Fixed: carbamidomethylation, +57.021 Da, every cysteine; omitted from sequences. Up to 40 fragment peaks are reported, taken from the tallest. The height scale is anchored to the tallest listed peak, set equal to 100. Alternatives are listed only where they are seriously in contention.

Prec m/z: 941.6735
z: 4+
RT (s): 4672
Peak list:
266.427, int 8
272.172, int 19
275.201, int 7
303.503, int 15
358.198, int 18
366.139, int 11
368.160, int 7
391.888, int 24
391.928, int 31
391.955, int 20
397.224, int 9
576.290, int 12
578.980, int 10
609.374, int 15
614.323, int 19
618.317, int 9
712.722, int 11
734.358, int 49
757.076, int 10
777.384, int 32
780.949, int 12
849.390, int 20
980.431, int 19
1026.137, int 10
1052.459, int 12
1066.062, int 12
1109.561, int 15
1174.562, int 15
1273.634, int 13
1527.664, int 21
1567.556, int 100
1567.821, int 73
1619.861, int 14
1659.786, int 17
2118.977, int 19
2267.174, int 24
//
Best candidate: TTNFYNGPDEELLITDGENLGGTFNAMDGTLQCR (confidence 60%)
Observed mass: 3762.665 Da
Assigned peaks: 576.290 [y4]; 734.358 [y6]; 849.390 [y7]; 980.431 [y8]; 1527.664 [y14]

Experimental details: The sample derives from Schistosoma mansoni. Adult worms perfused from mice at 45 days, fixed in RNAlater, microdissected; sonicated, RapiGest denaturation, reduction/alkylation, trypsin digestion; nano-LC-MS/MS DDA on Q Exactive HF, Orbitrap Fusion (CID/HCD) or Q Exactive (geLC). Recorded for this sample: material: esophageal fragment; time: adult, 45 days after mouse infection. Protease used: trypsin.